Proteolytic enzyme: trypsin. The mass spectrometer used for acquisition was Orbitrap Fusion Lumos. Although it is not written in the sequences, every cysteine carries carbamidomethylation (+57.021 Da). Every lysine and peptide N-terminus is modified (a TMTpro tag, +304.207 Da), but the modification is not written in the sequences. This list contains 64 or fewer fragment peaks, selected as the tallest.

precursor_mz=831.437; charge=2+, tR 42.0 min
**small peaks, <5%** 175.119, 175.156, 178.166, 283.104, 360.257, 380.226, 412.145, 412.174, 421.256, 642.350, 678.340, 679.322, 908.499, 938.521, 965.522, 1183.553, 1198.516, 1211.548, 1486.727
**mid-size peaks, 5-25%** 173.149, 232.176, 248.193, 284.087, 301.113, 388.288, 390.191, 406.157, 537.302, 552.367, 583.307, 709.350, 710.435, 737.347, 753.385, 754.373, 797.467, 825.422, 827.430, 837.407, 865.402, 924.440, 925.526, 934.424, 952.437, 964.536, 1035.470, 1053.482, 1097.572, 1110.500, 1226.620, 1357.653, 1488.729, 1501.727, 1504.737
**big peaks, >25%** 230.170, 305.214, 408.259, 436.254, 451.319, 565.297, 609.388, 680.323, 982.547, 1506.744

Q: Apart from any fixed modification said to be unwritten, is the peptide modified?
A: Yes, list deamidation on N3.

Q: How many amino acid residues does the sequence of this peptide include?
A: Residue count: 10.

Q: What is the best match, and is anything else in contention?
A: MEN[+0.9840]GQSTGTK, near certain, 99%

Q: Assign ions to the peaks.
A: 680.32 (b3) | 982.55 (y7) | 436.25 (b1) | 565.30 (b2) | 305.21 (intact tag) | 451.32 (y1) | 408.26 (a1) | 609.39 (y3) | 1097.57 (y8) | 710.44 (y4) | 865.40 (b5) | 797.47 (y5) | 552.37 (y2) | 537.30 (a2) | 837.41 (a5) | 737.35 (b4) | 301.11 (N[+0.9840]GQ internal) | 1053.48 (b7) | 964.54 (y7-18) | 952.44 (b6) | 925.53 (y6) | 934.42 (b6-18) | 1035.47 (b7-18) | 924.44 (a6) | 1110.50 (b8) | 709.35 (a4) | 1226.62 (y9) | 1211.55 (b9) | 1183.55 (a9) | 965.52 (y7-17) | 908.50 (y6-17)

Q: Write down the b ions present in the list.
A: b1, b2, b3, b4, b5, b6, b7, b8 and b9.

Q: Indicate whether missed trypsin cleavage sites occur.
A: Zero.